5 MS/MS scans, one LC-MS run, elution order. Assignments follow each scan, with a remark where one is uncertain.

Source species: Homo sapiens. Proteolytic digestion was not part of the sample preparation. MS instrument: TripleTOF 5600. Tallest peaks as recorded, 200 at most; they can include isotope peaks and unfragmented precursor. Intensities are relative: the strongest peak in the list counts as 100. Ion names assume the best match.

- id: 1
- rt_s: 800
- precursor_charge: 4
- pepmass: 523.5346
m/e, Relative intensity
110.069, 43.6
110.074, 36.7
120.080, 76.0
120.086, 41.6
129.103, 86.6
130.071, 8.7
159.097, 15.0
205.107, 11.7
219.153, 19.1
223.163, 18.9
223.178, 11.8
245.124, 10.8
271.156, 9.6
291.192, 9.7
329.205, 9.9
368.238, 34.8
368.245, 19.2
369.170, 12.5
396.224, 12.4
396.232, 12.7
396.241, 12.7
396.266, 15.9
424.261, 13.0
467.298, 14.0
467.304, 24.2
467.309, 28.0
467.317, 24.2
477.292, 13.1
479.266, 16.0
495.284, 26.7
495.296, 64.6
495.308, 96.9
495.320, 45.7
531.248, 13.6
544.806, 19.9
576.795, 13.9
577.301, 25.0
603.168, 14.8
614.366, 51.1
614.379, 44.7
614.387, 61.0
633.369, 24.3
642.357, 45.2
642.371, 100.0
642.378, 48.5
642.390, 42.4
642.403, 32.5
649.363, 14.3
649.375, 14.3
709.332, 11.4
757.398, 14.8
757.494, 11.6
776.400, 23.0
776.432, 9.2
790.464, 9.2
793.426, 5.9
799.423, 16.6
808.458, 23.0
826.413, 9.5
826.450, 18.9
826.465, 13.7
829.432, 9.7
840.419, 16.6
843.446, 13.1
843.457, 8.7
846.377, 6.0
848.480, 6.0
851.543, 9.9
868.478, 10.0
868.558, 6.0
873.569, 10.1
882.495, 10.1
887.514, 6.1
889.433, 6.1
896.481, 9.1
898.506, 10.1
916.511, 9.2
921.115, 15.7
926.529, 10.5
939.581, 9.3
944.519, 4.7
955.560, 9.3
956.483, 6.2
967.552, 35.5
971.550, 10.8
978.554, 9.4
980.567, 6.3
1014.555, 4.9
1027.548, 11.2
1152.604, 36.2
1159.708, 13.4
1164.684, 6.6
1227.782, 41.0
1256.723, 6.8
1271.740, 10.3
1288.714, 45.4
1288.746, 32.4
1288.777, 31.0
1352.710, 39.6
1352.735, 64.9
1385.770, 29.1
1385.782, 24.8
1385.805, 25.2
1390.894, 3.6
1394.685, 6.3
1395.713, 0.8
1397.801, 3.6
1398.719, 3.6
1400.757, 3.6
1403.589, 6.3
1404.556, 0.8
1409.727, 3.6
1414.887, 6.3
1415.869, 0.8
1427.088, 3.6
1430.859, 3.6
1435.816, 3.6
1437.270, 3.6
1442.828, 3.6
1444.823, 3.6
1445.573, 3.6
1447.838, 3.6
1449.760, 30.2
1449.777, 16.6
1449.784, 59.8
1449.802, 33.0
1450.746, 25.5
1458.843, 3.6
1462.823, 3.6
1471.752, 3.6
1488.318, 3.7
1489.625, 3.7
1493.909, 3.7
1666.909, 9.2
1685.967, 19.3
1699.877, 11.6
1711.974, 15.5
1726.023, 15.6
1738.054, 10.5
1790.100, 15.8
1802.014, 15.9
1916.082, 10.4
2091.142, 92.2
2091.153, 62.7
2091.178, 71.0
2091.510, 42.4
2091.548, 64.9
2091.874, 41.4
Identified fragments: 110.07 [Imm-H], 120.08 [Imm-F], 368.24 [a4], 396.23 [b4], 467.31 [a5], 477.29 [b5-H2O], 495.31 [b5], 544.81 [y10-CH4SO^2+], 576.80 [y10^2+], 614.38 [a6], 633.37 [y11^2+], 642.37 [b6], 808.46 [b8-H2O], 826.45 [b8], 840.42 [y7], 848.48 [y15^2+], 1152.60 [y10], 1288.71 [y12-CH4SO], 1352.71 [y12], 1385.77 [y13-CH4SO], 1449.78 [y13], 2091.14 [precursor]
Suggested sequence: APRAVFPSIVGRPRHQGVM[Oxidation]
Confidence in the match: medium, 70%
Could also be: APRAVFPSIVGRPRH[Oxidation]QGVM [very low, 10%]
The site of the modification is ambiguous.

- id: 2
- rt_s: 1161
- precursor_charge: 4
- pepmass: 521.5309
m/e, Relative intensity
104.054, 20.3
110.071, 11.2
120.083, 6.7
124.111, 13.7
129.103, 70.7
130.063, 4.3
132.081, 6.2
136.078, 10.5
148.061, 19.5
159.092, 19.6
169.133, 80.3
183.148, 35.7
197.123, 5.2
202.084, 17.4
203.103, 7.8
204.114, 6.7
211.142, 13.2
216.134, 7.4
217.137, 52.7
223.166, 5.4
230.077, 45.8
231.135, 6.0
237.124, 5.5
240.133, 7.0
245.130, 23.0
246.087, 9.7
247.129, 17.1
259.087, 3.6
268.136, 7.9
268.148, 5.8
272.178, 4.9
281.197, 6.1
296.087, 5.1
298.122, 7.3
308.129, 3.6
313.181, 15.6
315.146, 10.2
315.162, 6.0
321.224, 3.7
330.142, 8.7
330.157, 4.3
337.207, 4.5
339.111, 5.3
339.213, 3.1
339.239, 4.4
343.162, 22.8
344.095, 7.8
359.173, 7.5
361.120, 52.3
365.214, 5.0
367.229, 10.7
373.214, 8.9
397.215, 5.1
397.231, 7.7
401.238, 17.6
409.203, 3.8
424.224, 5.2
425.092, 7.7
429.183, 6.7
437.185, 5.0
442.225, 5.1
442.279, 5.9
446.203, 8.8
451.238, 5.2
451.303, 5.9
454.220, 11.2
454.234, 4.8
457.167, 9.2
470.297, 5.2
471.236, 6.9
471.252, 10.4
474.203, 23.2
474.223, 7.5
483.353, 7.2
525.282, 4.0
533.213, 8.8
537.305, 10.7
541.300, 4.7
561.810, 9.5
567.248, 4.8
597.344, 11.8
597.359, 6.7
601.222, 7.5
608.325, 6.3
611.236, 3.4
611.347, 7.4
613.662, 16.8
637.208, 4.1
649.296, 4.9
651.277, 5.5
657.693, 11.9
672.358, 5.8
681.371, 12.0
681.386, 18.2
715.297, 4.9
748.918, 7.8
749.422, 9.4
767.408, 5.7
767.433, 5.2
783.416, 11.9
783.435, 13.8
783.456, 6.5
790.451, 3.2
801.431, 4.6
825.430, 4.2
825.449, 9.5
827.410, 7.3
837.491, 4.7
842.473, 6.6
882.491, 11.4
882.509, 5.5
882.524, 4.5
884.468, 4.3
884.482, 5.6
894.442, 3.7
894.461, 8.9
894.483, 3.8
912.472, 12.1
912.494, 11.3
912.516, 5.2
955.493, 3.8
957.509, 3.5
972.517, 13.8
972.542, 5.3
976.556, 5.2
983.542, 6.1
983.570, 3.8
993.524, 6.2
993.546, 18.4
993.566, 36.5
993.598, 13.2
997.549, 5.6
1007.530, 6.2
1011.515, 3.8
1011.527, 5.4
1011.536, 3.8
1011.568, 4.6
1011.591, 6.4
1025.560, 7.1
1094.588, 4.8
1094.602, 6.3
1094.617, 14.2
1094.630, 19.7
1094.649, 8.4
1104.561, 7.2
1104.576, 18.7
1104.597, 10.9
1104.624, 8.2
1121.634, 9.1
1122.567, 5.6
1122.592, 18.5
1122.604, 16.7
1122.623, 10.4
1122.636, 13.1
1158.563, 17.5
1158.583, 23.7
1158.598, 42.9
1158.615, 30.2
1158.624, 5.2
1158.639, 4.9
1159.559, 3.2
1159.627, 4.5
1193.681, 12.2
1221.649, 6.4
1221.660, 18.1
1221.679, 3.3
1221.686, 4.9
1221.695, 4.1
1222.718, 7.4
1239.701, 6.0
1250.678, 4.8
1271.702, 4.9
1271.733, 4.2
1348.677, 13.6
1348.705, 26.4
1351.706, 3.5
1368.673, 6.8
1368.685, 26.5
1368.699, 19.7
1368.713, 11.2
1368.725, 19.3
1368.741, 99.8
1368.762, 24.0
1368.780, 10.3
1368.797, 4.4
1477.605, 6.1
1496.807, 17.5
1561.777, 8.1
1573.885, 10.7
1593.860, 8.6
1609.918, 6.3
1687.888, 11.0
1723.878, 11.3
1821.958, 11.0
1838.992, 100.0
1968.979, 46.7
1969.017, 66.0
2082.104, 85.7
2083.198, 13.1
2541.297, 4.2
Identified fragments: 104.05 [Imm-M], 148.06 [y1], 159.09 [Imm-W], 217.14 [a2], 245.13 [b2], 247.13 [y2], 313.18 [internal PSK], 339.24 [internal IKP], 343.16 [internal NDI], 359.17 [b3], 361.12 [internal MND], 442.23 [internal PSKE], 446.20 [a4], 457.17 [b4-NH3], 471.25 [internal WQR], 474.20 [b4], 525.28 [internal PIWQ], 537.31 [y13^3+], 541.30 [internal PSKEV], 613.66 [y15^3+], 681.39 [internal PIWQR], 748.92 [y12^2+], 749.42 [y12^2+ isotope], 827.41 [y7-NH3], 955.49 [y8-NH3], 972.52 [y8], 1094.59 [b9-NH3], 1158.58 [y9], 1221.66 [b10-H2O], 1271.70 [y10], 1351.71 [y11-NH3], 1368.73 [y11], 1496.81 [y12], 1609.92 [y13], 1821.96 [y15-NH3], 1838.99 [y15]
Suggested sequence: LMNDIKPIWQRPSKEVE
Confidence in the match: high, 99%
Calculated mass: 2082.0932 Da; Residues whose order the peaks leave open: L1-M2, Q10-E15

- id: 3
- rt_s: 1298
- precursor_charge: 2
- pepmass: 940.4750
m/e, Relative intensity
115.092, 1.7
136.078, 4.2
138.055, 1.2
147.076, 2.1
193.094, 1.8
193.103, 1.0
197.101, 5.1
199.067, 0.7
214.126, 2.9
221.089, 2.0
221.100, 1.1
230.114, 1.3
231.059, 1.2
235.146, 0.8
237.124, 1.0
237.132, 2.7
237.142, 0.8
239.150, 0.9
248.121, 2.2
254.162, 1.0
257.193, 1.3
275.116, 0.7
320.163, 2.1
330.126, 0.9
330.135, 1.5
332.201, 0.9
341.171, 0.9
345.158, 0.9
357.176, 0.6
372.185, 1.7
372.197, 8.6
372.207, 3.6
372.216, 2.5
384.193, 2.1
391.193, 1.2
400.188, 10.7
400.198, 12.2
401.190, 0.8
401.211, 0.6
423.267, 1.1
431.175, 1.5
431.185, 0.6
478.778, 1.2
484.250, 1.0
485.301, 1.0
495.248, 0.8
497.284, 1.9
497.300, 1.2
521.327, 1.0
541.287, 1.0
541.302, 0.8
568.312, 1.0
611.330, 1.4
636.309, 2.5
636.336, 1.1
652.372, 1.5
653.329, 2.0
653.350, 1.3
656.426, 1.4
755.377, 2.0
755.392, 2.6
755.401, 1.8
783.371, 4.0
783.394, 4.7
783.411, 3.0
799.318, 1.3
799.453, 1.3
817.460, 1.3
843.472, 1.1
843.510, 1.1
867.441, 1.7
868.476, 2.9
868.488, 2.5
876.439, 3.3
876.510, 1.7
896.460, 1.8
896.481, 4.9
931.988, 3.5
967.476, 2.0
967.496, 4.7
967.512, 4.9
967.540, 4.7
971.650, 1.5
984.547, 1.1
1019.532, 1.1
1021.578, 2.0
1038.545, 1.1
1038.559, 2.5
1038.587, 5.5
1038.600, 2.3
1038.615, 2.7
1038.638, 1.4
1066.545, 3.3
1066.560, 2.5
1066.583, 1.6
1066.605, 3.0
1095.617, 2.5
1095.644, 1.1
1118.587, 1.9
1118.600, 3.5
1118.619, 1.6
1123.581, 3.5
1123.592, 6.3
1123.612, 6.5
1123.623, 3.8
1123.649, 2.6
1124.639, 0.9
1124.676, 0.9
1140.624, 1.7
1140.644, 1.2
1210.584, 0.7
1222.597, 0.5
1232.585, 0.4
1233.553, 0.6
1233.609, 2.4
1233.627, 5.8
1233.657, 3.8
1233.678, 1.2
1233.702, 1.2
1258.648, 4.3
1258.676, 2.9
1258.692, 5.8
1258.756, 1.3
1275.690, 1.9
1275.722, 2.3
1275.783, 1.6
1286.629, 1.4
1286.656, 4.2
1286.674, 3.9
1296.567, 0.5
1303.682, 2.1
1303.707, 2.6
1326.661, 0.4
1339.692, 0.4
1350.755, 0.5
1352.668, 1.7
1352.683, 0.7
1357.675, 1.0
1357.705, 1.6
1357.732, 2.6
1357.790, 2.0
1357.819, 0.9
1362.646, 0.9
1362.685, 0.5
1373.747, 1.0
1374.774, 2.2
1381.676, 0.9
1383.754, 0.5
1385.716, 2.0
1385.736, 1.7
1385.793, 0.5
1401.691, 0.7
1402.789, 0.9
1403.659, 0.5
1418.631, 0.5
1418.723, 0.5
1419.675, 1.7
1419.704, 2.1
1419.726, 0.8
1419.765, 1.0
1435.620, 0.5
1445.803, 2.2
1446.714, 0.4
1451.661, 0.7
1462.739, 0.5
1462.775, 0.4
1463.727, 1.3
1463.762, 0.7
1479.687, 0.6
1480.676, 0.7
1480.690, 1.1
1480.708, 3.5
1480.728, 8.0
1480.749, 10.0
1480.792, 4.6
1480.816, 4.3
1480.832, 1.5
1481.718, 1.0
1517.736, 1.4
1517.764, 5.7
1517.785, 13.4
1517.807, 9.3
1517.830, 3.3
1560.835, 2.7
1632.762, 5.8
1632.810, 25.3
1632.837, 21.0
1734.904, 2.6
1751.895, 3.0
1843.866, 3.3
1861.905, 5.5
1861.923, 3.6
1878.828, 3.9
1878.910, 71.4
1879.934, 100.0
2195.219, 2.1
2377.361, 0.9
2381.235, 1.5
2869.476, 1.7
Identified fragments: 136.08 [Imm-Y], 147.08 [y1], 197.10 [b2-NH3], 214.13 [b2], 230.11 [y2-H2O], 248.12 [y2], 320.16 [internal VGY], 330.13 [internal VDD], 332.20 [internal FIA], 372.20 [a4], 391.19 [internal AVGY], 400.20 [b4], 431.18 [internal VDDT], 484.25 [b9-NH3^2+], 636.31 [b6-NH3], 652.37 [b12^2+], 653.33 [b6], 783.39 [b7-NH3], 867.44 [b16^2+], 896.48 [b8-NH3], 931.99 [precursor-NH3^2+], 967.51 [b9-NH3], 984.55 [b9], 1066.58 [b10-NH3], 1123.59 [b11-NH3], 1140.62 [b11], 1210.58 [y11-NH3], 1275.69 [a12], 1286.66 [b12-NH3], 1303.68 [b12], 1374.77 [a13], 1385.74 [b13-NH3], 1402.79 [b13], 1462.74 [y13-H2O], 1463.73 [y13-NH3], 1463.76 [y13-H2O isotope], 1480.75 [y13], 1517.79 [b14], 1632.81 [b15], 1879.93 [precursor]
Suggested sequence: GRGEPRFIAVGYVDDTQ
Confidence in the match: high, 99%
Calculated mass: 1878.9224 Da; Residues whose order the peaks leave open: G1-R2, G3-E4, P5-R6, F7-A9, V10-G11

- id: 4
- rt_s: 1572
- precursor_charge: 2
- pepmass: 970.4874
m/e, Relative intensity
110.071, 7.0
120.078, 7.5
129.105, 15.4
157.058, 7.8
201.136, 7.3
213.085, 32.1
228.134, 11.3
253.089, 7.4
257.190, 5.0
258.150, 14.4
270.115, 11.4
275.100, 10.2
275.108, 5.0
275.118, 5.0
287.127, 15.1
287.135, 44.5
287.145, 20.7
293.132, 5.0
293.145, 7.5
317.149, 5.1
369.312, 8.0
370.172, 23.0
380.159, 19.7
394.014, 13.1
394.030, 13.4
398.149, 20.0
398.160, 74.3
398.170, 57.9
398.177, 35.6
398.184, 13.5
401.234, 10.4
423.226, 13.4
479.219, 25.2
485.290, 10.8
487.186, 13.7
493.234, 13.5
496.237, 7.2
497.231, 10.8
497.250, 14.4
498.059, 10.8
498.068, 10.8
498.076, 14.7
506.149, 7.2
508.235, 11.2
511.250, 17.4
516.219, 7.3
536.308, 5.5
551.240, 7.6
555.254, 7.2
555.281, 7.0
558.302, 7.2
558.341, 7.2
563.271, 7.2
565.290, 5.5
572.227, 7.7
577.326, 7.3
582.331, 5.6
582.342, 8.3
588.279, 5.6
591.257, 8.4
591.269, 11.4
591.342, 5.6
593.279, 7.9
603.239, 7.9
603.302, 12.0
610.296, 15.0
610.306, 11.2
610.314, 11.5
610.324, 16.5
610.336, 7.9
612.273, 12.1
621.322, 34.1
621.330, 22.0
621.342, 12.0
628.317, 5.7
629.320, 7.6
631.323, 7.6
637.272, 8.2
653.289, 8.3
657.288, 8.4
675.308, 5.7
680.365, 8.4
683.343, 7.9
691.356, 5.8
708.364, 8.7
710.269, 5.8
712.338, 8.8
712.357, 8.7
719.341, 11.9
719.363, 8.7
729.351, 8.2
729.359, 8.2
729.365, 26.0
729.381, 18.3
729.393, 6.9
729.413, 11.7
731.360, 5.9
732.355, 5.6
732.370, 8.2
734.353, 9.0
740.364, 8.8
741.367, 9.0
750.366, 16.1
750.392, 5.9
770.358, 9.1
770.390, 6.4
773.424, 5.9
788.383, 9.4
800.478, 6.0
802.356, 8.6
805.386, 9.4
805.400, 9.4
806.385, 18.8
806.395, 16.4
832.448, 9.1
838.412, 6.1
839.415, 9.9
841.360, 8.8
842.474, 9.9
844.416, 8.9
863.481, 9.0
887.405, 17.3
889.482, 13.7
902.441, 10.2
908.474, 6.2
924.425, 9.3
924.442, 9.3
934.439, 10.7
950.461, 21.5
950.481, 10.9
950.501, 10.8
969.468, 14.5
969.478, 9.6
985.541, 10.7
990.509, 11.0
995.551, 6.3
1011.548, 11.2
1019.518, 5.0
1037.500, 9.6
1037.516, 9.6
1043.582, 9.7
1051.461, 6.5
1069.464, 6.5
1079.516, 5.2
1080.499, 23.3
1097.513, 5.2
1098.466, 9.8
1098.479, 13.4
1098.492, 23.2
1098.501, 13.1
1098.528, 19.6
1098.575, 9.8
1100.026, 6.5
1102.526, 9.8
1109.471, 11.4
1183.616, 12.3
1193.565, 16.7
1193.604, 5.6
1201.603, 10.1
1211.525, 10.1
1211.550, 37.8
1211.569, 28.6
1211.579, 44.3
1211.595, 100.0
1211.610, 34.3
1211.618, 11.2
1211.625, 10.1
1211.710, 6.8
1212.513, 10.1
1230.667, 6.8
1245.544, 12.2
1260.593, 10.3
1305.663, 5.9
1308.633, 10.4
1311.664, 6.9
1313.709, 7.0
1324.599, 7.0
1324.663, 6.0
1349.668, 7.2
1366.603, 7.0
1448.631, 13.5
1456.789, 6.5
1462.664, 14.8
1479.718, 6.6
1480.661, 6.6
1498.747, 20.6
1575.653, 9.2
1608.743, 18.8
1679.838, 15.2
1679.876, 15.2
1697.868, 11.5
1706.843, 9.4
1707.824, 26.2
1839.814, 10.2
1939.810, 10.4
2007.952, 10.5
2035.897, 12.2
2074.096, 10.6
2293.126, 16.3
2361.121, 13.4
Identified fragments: 157.06 [b2-H2O], 563.27 [a6], 591.27 [b6], 691.36 [a7], 712.34 [b13^2+], 712.36 [y7-NH3], 719.34 [b7], 729.38 [y7], 731.36 [y13-NH3^2+], 788.38 [b8-H2O], 806.39 [b8], 842.47 [y8], 902.44 [b17-NH3^2+], 1080.50 [b10-H2O], 1098.49 [b10], 1193.57 [b11-H2O], 1211.58 [b11], 1308.63 [b12], 1349.67 [y12], 1462.66 [b14-H2O], 1480.66 [b14], 1608.74 [b15], 1707.82 [b16]
Suggested sequence: SSSSLEKSYELPDGQVIT
Confidence in the match: fairly high, 90%
Calculated mass: 1938.9422 Da; Residues whose order the peaks leave open: S1-E6, Y9-E10, I17-T18

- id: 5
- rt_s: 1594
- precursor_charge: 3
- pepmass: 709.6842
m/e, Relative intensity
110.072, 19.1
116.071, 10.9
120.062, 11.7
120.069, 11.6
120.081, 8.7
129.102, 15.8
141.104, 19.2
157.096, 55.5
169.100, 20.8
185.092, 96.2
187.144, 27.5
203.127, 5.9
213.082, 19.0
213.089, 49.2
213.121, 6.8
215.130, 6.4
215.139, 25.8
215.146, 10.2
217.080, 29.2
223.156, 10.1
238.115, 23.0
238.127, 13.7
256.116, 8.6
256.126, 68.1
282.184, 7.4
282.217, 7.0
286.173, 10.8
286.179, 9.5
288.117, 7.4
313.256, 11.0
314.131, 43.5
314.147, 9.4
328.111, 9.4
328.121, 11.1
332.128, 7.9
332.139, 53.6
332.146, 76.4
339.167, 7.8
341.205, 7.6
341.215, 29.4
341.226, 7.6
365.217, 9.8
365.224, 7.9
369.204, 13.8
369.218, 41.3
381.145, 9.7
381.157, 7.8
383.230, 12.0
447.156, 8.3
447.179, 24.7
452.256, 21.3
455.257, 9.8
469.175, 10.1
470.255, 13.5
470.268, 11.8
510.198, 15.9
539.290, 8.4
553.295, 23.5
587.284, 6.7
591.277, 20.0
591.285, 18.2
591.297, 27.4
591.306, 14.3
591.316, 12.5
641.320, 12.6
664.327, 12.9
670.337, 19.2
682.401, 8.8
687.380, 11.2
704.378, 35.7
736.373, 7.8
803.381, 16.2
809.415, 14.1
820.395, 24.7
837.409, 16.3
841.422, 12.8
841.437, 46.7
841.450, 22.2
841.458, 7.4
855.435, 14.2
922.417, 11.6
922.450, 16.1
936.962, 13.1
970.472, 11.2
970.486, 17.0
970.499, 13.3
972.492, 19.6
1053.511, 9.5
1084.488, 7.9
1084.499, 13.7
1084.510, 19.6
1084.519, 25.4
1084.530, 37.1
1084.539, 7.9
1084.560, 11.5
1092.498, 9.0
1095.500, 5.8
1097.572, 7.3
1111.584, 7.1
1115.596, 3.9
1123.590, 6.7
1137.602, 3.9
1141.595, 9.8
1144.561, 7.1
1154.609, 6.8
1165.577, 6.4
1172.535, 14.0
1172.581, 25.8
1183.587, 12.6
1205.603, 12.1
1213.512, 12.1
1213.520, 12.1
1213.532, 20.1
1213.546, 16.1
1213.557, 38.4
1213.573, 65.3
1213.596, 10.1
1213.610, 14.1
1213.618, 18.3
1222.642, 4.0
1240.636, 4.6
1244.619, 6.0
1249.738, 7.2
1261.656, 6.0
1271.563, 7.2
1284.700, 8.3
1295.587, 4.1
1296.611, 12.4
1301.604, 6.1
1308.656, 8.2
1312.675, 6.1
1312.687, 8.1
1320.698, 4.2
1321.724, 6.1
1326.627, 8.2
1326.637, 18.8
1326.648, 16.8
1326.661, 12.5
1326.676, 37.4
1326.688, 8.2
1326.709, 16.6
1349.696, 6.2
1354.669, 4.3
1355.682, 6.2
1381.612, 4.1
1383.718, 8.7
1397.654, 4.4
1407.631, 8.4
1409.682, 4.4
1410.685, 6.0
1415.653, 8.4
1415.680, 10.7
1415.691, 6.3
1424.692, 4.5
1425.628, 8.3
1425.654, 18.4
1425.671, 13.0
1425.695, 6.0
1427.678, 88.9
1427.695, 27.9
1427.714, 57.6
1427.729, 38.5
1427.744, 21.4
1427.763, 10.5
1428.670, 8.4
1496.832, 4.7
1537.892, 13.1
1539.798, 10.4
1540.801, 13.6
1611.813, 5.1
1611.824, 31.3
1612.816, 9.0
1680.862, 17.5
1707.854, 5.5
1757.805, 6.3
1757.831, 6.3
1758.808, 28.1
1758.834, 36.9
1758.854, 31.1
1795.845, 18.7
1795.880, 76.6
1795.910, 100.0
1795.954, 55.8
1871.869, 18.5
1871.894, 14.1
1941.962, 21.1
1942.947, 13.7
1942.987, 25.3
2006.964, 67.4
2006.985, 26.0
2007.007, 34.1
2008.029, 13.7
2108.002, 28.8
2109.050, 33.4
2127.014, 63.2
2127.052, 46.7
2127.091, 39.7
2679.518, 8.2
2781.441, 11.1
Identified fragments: 110.07 [Imm-H], 120.07 [y1], 120.08 [Imm-F], 157.10 [a2], 185.09 [b2], 217.08 [y2-H2O], 238.12 [b3-H2O], 256.13 [b3], 282.18 [internal PAL], 286.18 [internal ALT], 314.13 [y3-H2O], 328.11 [internal DPD], 332.15 [y3], 341.22 [a4], 341.23 [internal IRA], 369.22 [b4], 381.16 [internal NEH], 383.23 [internal PALT], 447.18 [y4], 452.26 [b5-H2O], 470.26 [b5], 510.20 [internal ENEH], 809.42 [b8-NH3], 820.40 [y14-H2O^2+], 922.45 [y8], 1092.50 [b10], 1172.58 [y10], 1205.60 [b11], 1301.60 [y11], 1397.65 [y12-H2O], 1415.65 [y12], 1415.69 [b13-NH3], 1680.86 [b15], 1758.83 [y15], 1795.91 [b16], 1871.89 [y16], 2127.05 [precursor]
Suggested sequence: SPALTIENEHIRATFDPDT
Confidence in the match: fairly high, 90%
Calculated mass: 2126.0280 Da; Residues whose order the peaks leave open: S1-P2, I6-E7, R12-F15, P17-D18